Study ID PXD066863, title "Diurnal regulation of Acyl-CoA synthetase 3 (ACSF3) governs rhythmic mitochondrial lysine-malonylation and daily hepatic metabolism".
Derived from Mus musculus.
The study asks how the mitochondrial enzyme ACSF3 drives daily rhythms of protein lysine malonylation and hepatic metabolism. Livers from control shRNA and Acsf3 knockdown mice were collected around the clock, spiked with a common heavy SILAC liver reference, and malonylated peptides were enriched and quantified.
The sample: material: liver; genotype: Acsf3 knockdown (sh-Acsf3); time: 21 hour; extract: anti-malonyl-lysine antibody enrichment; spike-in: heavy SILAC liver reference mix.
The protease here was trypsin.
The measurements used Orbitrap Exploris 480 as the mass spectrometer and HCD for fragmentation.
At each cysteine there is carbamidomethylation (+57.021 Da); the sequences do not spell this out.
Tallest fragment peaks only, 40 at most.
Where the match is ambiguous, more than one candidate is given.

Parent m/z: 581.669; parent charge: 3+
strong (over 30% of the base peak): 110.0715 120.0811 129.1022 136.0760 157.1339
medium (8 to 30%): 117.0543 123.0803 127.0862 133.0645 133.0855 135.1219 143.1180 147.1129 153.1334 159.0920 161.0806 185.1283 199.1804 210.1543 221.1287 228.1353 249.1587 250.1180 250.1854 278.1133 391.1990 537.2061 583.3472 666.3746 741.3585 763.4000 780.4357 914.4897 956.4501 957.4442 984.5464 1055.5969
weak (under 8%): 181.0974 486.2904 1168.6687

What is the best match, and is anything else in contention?
AILNYIASK[Label:13C(6)]YNLYGK[Label:13C(6)] (confidence 99%)

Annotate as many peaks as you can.
y1-H2O = 135.1219, imm Y = 136.0760, y1 = 153.1334, a2 = 157.1339, b2 = 185.1283, y2 = 210.1543, int(LNY) = 391.1990, y11++ = 666.3746, y6 = 763.4000, y8 = 984.5464, y9 = 1055.5969, y10 = 1168.6687

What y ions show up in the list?
y1, y2, y6, y8, y9, y10 and y11.

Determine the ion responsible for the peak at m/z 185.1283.
The peak at m/z 185.1283 is b2: the first 2 residues (AI), charge 1+.

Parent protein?
Glutathione S-transferase A3 (Gsta3, P30115), residues 70 to 84.

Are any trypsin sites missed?
Zero.